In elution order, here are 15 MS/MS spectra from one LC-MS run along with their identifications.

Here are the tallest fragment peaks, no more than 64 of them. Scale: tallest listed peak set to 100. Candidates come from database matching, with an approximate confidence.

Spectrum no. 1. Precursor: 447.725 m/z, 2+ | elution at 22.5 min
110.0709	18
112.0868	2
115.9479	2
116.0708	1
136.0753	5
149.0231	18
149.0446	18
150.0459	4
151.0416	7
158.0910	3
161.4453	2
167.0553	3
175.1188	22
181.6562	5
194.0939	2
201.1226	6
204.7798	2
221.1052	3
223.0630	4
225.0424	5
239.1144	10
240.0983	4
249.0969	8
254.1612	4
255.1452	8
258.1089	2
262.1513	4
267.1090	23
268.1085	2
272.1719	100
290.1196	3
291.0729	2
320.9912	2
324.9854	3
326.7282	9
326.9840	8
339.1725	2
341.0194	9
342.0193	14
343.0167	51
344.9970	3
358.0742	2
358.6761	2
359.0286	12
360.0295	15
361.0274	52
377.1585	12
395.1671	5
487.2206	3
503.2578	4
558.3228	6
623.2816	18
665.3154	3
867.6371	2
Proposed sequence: HEQIDPR
Confidence in the match: 90%
Calculated monoisotopic mass: 893.4355 Da | Matched intensity: 44% | Protein: Uncharacterized protein Rv2926c (Rv2926c, P9WL17) | Measured neutral mass: 893.435 Da
Ions assigned: 110.0709 [imm(H)] | 112.0868 [imm(R-NH3)] | 158.0910 [y1-NH3] | 175.1188 [y1] | 239.1144 [a2] | 240.0983 [internal EQ-H2O] | 249.0969 [b2-H2O] | 254.1612 [y2-H2O] | 255.1452 [y2-NH3] | 258.1089 [internal EQ] | 267.1090 [b2] | 272.1719 [y2] | 377.1585 [b3-H2O] | 395.1671 [b3] | 623.2816 [b5]

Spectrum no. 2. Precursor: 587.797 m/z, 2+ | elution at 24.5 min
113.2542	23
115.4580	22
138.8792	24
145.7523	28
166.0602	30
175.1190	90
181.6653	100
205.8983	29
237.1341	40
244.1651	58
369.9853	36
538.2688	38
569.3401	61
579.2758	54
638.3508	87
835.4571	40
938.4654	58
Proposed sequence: VHNGEPPEAPK
Confidence in the match: 90%
Calculated monoisotopic mass: 1173.5778 Da | Matched intensity: 41% | Protein: Serine/threonine-protein kinase PknB (pknB, P9WI81) | Measured neutral mass: 1173.579 Da
Ions assigned: 237.1341 [b2] | 244.1651 [y2] | 538.2688 [y10^2] | 579.2758 [prec-NH3^2] | 638.3508 [y6] | 938.4654 [y9]

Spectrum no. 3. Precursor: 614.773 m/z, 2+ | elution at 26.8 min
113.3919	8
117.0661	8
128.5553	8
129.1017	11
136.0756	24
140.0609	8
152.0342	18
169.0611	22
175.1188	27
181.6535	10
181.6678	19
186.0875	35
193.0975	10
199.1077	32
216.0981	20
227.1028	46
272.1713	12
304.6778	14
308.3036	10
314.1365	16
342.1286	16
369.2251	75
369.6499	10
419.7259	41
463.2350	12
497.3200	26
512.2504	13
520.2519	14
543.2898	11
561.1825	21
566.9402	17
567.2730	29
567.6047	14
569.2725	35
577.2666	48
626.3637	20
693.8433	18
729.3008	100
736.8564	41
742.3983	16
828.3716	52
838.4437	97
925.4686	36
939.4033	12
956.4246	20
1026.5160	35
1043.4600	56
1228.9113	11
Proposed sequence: GQSQVC(+57.02)GSSYR
Confidence in the match: 99%
Calculated monoisotopic mass: 1227.5302 Da | Matched intensity: 35% | Protein: 5,6-dimethylbenzimidazole synthase (bluB, A0A0U0QGN8) | Measured neutral mass: 1227.531 Da
Ions assigned: 136.0756 [imm(Y)] | 169.0611 [b2-NH3] | 175.1188 [y1] | 186.0875 [b2] | 512.2504 [y4] | 569.2725 [y5] | 577.2666 [y10-H2O^2] | 729.3008 [y6] | 828.3716 [y7] | 939.4033 [y8-NH3] | 956.4246 [y8] | 1043.4600 [y9]
Probable co-eluting peptide: GSPESSGSQTSPDEKPPR (3+), giving 272.1713 [y2] | 369.2251 [y3] | 497.3200 [y4] | 626.3637 [y5] | 838.4437 [y7]

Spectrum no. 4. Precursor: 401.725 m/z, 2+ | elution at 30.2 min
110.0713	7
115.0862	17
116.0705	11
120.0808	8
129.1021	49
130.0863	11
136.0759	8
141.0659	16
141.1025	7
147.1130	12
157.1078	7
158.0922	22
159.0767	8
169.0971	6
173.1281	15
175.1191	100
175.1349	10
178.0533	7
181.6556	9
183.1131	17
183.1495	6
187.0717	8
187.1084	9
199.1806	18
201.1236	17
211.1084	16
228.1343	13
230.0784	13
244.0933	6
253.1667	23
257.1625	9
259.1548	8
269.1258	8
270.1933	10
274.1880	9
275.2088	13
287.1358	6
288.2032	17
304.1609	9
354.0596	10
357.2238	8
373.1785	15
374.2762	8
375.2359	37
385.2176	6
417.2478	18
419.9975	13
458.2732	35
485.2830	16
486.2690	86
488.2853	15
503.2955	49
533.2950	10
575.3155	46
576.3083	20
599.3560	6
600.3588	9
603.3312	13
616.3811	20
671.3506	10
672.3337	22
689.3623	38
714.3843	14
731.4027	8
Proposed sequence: LNSAIER
Confidence in the match: 99%
Calculated monoisotopic mass: 801.4345 Da | Matched intensity: 29% | Protein: Possible 4-carboxymuconolactone decarboxylase (CMD) (Rv0771, I6Y4S7) | Measured neutral mass: 801.435 Da
Ions assigned: 157.1078 [y1-H2O] | 158.0922 [y1-NH3] | 175.1191 [y1] | 211.1084 [b2-NH3] | 228.1343 [b2] | 287.1358 [y2-NH3] | 304.1609 [y2] | 417.2478 [y3] | 488.2853 [y4] | 575.3155 [y5] | 671.3506 [y6-H2O] | 672.3337 [y6-NH3] | 689.3623 [y6]
Probable co-eluting peptide: LRSEIDNVKK (3+), giving 147.1130 [y1] | 270.1933 [b2] | 275.2088 [y2] | 357.2238 [b3] | 374.2762 [y3] | 486.2690 [b4] | 599.3560 [b5]

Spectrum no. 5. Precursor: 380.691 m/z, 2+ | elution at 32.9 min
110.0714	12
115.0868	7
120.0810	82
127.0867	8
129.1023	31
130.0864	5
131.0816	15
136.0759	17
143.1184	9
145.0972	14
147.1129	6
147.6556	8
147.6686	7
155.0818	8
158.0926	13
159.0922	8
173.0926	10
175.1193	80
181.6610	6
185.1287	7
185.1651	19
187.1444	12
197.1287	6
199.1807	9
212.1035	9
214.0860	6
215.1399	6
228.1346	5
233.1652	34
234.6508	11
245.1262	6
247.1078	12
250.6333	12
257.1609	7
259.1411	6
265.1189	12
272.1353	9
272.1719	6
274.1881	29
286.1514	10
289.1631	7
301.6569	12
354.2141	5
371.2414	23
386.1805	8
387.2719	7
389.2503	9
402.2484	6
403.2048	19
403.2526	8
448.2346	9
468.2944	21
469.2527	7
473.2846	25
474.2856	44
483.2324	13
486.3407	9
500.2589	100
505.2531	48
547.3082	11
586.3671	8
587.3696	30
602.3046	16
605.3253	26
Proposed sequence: SAPGWSR
Confidence in the match: 95%
Calculated monoisotopic mass: 759.3664 Da | Matched intensity: 20% | Protein: Probable succinyl-CoA:3-ketoacid coenzyme A transferase subunit B (scoB, P9WPW3) | Measured neutral mass: 759.367 Da
Ions assigned: 131.0816 [a2] | 158.0926 [y1-NH3] | 159.0922 [imm(W)] | 175.1193 [y1] | 228.1346 [a3] | 245.1262 [y2-NH3] | 301.6569 [y5^2] | 448.2346 [y3] | 505.2531 [y4] | 602.3046 [y5]

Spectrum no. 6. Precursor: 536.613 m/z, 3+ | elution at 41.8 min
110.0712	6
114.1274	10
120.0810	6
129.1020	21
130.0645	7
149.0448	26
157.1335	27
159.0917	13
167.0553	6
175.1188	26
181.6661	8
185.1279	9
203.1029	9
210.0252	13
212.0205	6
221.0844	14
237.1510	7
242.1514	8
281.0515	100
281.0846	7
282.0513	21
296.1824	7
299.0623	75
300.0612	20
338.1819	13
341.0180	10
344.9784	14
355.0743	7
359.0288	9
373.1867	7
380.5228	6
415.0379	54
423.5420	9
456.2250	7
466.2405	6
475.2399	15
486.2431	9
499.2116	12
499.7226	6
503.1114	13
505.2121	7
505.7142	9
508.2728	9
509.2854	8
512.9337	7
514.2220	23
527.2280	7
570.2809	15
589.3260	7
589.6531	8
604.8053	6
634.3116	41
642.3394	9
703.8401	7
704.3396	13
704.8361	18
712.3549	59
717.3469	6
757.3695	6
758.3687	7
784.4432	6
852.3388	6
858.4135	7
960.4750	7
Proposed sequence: ALGVGAHAVDEDAARR
Confidence in the match: 90%
Calculated monoisotopic mass: 1606.8176 Da | Matched intensity: 25% | Protein: Probable short-chain type dehydrogenase/reductase (fabG5, I6YEB6) | Measured neutral mass: 1606.817 Da
Ions assigned: 110.0712 [imm(H)] | 157.1335 [a2] | 175.1188 [y1] | 185.1279 [b2] | 237.1510 [y4^2] | 242.1514 [b3] | 466.2405 [y8^2] | 475.2399 [y14^3] | 512.9337 [y15^3] | 570.2809 [y10^2] | 634.3116 [y12^2] | 703.8401 [y14-NH3^2] | 712.3549 [y14^2]

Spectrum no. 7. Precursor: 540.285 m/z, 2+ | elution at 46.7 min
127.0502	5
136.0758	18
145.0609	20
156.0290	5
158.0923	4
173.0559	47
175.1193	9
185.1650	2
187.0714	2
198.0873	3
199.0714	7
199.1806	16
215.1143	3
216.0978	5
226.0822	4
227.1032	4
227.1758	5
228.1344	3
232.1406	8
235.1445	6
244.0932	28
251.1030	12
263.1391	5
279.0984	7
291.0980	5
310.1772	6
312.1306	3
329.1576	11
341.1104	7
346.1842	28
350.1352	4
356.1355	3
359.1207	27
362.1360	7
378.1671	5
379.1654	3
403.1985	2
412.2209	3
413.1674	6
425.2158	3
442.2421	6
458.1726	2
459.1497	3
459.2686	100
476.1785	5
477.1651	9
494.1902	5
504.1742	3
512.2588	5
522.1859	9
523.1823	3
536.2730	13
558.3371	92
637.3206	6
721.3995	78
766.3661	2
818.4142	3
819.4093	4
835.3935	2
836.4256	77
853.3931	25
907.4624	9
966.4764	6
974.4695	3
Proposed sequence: ILSETPEYK
Confidence in the match: 90%
Calculated monoisotopic mass: 1078.5546 Da | Matched intensity: 12% | Protein: ATP-dependent RNA helicase DeaD (deaD, P9WH05) | Measured neutral mass: 1078.555 Da
Ions assigned: 136.0758 [imm(Y)] | 199.1806 [a2] | 227.1758 [b2] | 310.1772 [y2] | 536.2730 [y4] | 637.3206 [y5] | 766.3661 [y6] | 853.3931 [y7] | 966.4764 [y8]

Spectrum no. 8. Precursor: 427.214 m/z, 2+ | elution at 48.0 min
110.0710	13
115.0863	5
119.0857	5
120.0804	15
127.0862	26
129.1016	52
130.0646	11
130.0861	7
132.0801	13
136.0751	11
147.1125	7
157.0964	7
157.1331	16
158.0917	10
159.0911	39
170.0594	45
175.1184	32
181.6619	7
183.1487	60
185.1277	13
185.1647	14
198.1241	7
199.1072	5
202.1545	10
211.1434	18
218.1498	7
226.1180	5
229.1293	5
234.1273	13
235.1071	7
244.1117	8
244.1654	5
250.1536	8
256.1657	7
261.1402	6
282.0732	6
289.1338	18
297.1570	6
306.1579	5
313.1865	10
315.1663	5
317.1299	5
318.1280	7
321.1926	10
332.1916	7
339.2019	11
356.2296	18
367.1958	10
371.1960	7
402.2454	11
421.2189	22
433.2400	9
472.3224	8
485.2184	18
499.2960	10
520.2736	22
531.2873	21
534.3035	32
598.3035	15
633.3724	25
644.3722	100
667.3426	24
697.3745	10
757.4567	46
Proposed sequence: WFSTNAK
Confidence in the match: 90%
Calculated monoisotopic mass: 852.4130 Da | Matched intensity: 20% | Protein: Probable acyl-CoA dehydrogenase FadE1 (fadE1, P96808) | Measured neutral mass: 852.413 Da
Ions assigned: 120.0804 [imm(F)] | 129.1016 [y1-H2O] | 130.0861 [y1-NH3] | 147.1125 [y1] | 159.0911 [imm(W)] | 218.1498 [y2] | 306.1579 [a2] | 315.1663 [y3-NH3] | 332.1916 [y3] | 433.2400 [y4] | 520.2736 [y5] | 667.3426 [y6]
Probable co-eluting peptide: GVVLYM(+15.99)R (2+), giving 157.0964 [b2] | 175.1184 [y1] | 256.1657 [b3] | 485.2184 [y3] | 598.3035 [y4] | 697.3745 [y5]

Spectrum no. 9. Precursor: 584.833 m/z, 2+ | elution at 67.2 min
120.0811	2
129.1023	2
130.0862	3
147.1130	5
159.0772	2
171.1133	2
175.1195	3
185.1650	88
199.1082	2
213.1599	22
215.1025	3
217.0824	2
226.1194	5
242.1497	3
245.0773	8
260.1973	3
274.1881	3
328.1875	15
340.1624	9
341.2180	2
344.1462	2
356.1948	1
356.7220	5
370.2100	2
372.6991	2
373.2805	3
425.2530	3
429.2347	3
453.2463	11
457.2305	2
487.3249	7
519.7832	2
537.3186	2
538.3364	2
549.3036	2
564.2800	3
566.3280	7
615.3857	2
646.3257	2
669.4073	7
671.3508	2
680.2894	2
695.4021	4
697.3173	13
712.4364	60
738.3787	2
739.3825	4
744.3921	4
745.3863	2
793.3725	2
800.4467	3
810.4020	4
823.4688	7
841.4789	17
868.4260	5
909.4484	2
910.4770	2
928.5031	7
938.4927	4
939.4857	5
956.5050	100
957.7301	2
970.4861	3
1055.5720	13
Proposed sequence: LVDDLLLPDR
Confidence in the match: 90%
Calculated monoisotopic mass: 1167.6499 Da | Matched intensity: 54% | Measured neutral mass: 1167.651 Da
Ions assigned: 175.1195 [y1] | 185.1650 [a2] | 213.1599 [b2] | 215.1025 [internal VD] | 328.1875 [b3] | 344.1462 [internal DDL] | 457.2305 [internal DDLL] | 823.4688 [y7-H2O] | 841.4789 [y7] | 938.4927 [y8-H2O] | 939.4857 [y8-NH3] | 956.5050 [y8] | 1055.5720 [y9]

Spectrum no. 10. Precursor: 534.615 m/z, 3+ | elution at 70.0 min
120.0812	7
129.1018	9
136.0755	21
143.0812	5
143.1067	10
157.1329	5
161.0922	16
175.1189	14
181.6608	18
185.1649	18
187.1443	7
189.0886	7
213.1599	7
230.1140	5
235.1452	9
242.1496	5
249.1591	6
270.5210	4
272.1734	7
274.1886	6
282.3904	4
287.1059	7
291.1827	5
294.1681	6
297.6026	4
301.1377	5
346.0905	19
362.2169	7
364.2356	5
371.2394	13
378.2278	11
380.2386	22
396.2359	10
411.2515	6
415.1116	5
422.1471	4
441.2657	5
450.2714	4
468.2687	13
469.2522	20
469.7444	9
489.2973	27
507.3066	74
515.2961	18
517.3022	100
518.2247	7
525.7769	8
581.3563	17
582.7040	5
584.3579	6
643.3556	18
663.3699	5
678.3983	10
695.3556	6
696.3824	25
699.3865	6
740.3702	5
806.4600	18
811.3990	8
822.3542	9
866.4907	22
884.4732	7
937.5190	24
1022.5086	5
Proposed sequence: VLPASFDTQGAGSVPR
Confidence in the match: 90%
Calculated monoisotopic mass: 1600.8209 Da | Matched intensity: 13% | Protein: Putative diacyglycerol O-acyltransferase Rv2484c (Rv2484c, P9WKB3) | Measured neutral mass: 1600.823 Da
Ions assigned: 120.0812 [imm(F)] | 175.1189 [y1] | 185.1649 [a2] | 213.1599 [b2] | 272.1734 [y2] | 371.2394 [y3] | 450.2714 [b5-H2O] | 515.2961 [y5] | 643.3556 [y7]
Probable co-eluting peptide: TSDDDMAGLDLGHVR (3+), giving 189.0886 [b2] | 274.1886 [y2] | 468.2687 [y4] | 581.3563 [y5] | 696.3824 [y6] | 866.4907 [y8] | 937.5190 [y9]

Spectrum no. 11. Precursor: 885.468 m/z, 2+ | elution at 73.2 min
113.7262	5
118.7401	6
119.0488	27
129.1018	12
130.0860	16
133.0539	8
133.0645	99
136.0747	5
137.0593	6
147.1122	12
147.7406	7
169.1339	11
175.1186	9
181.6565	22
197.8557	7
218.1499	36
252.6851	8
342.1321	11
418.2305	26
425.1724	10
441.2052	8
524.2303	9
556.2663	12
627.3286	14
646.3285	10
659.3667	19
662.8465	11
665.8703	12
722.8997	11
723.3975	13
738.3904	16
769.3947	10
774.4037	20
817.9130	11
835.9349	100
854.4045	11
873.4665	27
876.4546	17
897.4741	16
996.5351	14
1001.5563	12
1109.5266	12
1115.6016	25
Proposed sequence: VPEDTLNKVDAAVAEAK
Confidence in the match: 99%
Calculated monoisotopic mass: 1768.9207 Da | Matched intensity: 57% | Protein: Chaperone protein DnaK (dnaK, P9WMJ9) | Measured neutral mass: 1768.921 Da
Ions assigned: 129.1018 [y1-H2O] | 130.0860 [y1-NH3] | 147.1122 [y1] | 169.1339 [a2] | 218.1499 [y2] | 342.1321 [internal PED] | 418.2305 [y4] | 441.2052 [b4] | 524.2303 [b5-H2O] | 627.3286 [b12^2] | 659.3667 [y7] | 722.8997 [y14^2] | 723.3975 [y14^2+i] | 774.4037 [y8] | 835.9349 [y16^2] | 873.4665 [y9] | 876.4546 [prec-H2O^2] | 897.4741 [b8] | 996.5351 [b9] | 1001.5563 [y10] | 1115.6016 [y11]

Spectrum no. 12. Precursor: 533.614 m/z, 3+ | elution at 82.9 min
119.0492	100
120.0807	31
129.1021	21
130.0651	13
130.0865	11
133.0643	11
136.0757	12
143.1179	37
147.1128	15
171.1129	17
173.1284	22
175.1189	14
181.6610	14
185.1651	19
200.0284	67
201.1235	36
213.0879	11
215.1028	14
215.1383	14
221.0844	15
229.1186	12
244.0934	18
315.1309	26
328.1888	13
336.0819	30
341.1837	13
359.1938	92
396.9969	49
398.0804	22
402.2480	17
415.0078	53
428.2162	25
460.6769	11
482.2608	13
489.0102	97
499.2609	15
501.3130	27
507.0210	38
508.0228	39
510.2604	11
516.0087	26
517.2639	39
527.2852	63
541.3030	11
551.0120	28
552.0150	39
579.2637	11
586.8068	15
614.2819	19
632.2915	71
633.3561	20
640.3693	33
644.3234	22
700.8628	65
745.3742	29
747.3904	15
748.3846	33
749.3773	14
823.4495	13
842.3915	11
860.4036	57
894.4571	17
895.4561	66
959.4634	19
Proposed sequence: LVDQALVDLDGTPDK
Confidence in the match: 99%
Calculated monoisotopic mass: 1597.8199 Da | Matched intensity: 32% | Protein: Enolase (eno, P9WNL1) | Measured neutral mass: 1597.820 Da
Ions assigned: 129.1021 [y1-H2O] | 130.0865 [y1-NH3] | 147.1128 [y1] | 185.1651 [a2] | 315.1309 [internal DQA] | 328.1888 [b3] | 341.1837 [y3-H2O] | 359.1938 [y3] | 428.2162 [internal DQAL] | 510.2604 [b5-NH3] | 517.2639 [y5] | 527.2852 [b5] | 614.2819 [y6-H2O] | 632.2915 [y6] | 640.3693 [b6] | 745.3742 [y7] | 842.3915 [y8-H2O] | 860.4036 [y8] | 959.4634 [y9]
Probable co-eluting peptide: AVFDMVVAGR (2+), giving 171.1129 [b2] | 175.1189 [y1] | 402.2480 [y4] | 501.3130 [y5] | 747.3904 [y7] | 894.4571 [y8]

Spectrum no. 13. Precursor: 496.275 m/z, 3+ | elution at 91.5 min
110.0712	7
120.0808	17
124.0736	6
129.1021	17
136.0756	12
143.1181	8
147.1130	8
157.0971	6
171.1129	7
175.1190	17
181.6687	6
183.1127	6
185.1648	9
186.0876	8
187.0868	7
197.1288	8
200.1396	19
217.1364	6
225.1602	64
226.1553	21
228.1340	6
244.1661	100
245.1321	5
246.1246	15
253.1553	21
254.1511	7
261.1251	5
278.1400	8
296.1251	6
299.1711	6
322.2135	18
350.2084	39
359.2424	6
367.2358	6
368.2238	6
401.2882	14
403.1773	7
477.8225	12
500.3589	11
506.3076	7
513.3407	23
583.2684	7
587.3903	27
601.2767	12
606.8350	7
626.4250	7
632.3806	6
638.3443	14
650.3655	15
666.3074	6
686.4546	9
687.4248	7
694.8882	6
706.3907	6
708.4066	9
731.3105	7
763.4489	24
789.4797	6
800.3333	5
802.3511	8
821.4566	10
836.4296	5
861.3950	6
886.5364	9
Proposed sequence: DRMPTPYLPVGLK
Confidence in the match: 90%
Calculated monoisotopic mass: 1485.8014 Da | Matched intensity: 13% | Protein: Conserved protein (Rv1769, O06802) | Measured neutral mass: 1485.803 Da
Ions assigned: 129.1021 [y1-H2O] | 136.0756 [imm(Y)] | 147.1130 [y1] | 403.1773 [b3] | 513.3407 [y5] | 583.2684 [b5-H2O] | 601.2767 [b5] | 626.4250 [y6] | 861.3950 [b7] | 886.5364 [y8]

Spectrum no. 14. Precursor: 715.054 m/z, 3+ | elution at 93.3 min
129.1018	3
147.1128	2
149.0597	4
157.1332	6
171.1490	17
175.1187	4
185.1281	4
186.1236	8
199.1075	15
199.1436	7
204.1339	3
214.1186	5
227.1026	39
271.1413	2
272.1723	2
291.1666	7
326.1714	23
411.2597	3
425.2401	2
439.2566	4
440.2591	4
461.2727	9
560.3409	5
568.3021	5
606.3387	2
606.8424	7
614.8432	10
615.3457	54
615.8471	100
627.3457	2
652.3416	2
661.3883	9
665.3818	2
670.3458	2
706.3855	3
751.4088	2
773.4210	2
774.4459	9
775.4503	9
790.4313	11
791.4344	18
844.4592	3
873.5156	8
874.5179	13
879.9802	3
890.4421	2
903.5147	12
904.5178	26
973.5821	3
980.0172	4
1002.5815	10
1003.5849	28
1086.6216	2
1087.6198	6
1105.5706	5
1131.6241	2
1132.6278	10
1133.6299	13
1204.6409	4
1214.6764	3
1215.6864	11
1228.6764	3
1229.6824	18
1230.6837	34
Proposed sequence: ALAEAGVDVLVIDTAHGHQVK
Confidence in the match: 90%
Calculated monoisotopic mass: 2142.1433 Da | Matched intensity: 5% | Protein: GMP reductase (guaB1, P9WKI3) | Measured neutral mass: 2142.140 Da
Ions assigned: 129.1018 [y1-H2O] | 147.1128 [y1] | 157.1332 [a2] | 185.1281 [b2] | 844.4592 [y16^2] | 879.9802 [y17^2] | 980.0172 [y19^2] | 1105.5706 [y10] | 1204.6409 [y11]
Probable co-eluting peptide: VVPEVLETVGLSGK (2+), giving 199.1436 [b2] | 204.1339 [y2] | 291.1666 [y3] | 425.2401 [b4] | 461.2727 [y5] | 560.3409 [y6] | 661.3883 [y7] | 790.4313 [y8] | 903.5147 [y9] | 1002.5815 [y10] | 1131.6241 [y11] | 1228.6764 [y12]

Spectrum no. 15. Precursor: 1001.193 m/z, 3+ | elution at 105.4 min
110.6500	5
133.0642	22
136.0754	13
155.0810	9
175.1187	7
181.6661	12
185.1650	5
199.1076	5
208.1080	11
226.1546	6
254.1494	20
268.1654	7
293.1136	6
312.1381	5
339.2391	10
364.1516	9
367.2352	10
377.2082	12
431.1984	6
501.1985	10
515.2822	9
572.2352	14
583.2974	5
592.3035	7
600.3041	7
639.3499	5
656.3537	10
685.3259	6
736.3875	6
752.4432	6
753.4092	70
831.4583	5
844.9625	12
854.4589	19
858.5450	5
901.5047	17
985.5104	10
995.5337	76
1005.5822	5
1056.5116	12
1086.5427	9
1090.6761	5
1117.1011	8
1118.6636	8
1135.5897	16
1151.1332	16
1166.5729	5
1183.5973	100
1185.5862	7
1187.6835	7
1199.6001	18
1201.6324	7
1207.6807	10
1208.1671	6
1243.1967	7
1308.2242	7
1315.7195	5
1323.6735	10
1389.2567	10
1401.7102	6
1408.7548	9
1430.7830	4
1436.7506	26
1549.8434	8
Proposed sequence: (-17.03)-QPYEALGGTRPGLIP(+15.99)GVIPTMTPPPGMVR
Confidence in the match: 90%
Lower-ranked matches: (-17.03)-QPYEALGGTRPGLIPGVIPTM(+15.99)TPPPGMVR (prob. 5%)
Calculated monoisotopic mass: 3000.5565 Da | Matched intensity: 50% | Protein: Serine protease PepD (pepD, O53896) | Measured neutral mass: 3000.557 Da
Ions assigned, assuming the first: 136.0754 [imm(Y)] | 155.0810 [internal PG] | 175.1187 [y1] | 199.1076 [internal PT] | 268.1654 [internal PGL] | 293.1136 [internal YE] | 364.1516 [internal YEA] | 367.2352 [internal GVIP] | 377.2082 [y7^2] | 431.1984 [internal PTMT] | 501.1985 [b4] | 572.2352 [b5] | 583.2974 [y11-H2O^2] | 592.3035 [y11^2] | 656.3537 [y6] | 685.3259 [b6] | 736.3875 [y7-NH3] | 753.4092 [y7] | 854.4589 [y8] | 1056.5116 [b10] | 1086.5427 [y10] | 1166.5729 [y11-NH3] | 1183.5973 [y11] | 1315.7195 [y26^2] | 1323.6735 [b13] | 1408.7548 [a14] | 1436.7506 [b14]

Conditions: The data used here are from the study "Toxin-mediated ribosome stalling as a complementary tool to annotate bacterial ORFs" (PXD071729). Material from Mycobacterium tuberculosis H37Rv was analysed. The protease used was trypsin. The measurements were made on Orbitrap Eclipse.